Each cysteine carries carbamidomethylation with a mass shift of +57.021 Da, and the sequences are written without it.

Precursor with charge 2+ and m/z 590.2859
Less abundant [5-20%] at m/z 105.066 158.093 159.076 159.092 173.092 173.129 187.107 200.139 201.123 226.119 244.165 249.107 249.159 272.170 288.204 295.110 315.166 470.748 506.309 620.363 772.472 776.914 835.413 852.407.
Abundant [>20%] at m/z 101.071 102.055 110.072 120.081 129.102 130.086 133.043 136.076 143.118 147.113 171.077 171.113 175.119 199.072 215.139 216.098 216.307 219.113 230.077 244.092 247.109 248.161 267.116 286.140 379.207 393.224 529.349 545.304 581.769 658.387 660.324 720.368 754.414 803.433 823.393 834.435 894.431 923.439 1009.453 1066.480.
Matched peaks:
immonium Q: 101.071
immonium E: 102.055
immonium Y: 136.076
a2: 143.118
y1-NH3: 158.093
b2: 171.113
y1: 175.119
int(GDA): 244.092
b3: 286.140
y2: 288.204
y4: 545.304
precursor-NH3++: 581.769
y5: 660.324
y6: 823.393
y7: 894.431
y8: 1009.453
y9: 1066.480
Peptide candidates:
1. LGDAYDQEIR [99%]
Chemical formula: C50H78N14O19
Monoisotopic mass: 1178.5568 Da
Precursor mass error: +0.4 ppm
Share of listed intensity explained: 32%
Bond coverage: 8 of 9
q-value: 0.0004
From protein: Neurofilament medium polypeptide (NEFM, P07197)
Position in protein: 146-155
Taxon: Homo sapiens

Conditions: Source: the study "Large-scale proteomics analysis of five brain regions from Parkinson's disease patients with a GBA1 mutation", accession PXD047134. The sample was obtained from Homo sapiens. The sample: material: brain tissue; clinical group: idiopathic Parkinson's disease. For digestion, trypsin was used. Setup: Q Exactive HF, HCD.